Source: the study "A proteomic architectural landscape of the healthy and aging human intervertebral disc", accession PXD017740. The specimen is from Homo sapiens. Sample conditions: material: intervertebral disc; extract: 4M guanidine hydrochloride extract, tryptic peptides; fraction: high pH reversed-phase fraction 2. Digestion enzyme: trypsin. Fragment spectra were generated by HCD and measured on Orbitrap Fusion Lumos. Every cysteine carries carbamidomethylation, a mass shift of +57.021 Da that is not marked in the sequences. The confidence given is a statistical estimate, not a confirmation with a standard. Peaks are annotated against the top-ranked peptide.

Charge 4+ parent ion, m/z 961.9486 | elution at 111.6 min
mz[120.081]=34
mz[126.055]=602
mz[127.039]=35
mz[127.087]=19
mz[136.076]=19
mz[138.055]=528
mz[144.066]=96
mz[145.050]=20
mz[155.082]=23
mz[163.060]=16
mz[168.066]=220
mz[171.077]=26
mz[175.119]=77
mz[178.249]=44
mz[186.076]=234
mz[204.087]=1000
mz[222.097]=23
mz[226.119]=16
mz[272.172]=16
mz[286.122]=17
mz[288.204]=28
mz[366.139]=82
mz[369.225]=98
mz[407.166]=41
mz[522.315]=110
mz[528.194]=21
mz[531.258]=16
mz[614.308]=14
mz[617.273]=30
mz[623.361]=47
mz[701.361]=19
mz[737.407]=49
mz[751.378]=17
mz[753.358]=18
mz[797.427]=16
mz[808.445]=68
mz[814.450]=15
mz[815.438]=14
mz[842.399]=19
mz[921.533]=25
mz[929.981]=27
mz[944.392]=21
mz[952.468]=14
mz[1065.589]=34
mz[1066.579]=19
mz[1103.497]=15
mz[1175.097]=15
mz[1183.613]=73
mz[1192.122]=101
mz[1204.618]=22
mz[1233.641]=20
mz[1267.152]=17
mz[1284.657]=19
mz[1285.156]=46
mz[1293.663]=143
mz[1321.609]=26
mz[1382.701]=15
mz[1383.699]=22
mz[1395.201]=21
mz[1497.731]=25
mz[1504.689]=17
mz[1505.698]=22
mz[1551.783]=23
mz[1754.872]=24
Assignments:
120.081 → F immonium
138.055 → oxonium HexNAc fragment
144.066 → oxonium HexNAc fragment
168.066 → oxonium HexNAc-2H2O
175.119 → y1
186.076 → oxonium HexNAc-H2O
204.087 → oxonium HexNAc
288.204 → y2
366.139 → oxonium HexHexNAc
522.315 → y4
528.194 → oxonium Hex2HexNAc
623.361 → y5
701.361 → b7-H2O
737.407 → y6
808.445 → y7
814.450 → b8-H2O
815.438 → b8-NH3
921.533 → y8
1065.589 → y10
1192.122 → Y0++
1204.618 → b12
1293.663 → Y1++
1395.201 → Y2++
1551.783 → y15
Interpretation: LGLSFNSISAVDN(+1460.53)GSLANTPHLR as its M+1 isotope, 90%
Chemical formula: C159H259N35O74
Bond coverage: 10 of 22
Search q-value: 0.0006
Source protein: Decorin (DCN, P07585)
Precursor neutral mass: 3843.765 Da (M+1 peak)
Stretches of unproven order: L1-I8, S9-D12, G14-S15, P20-H21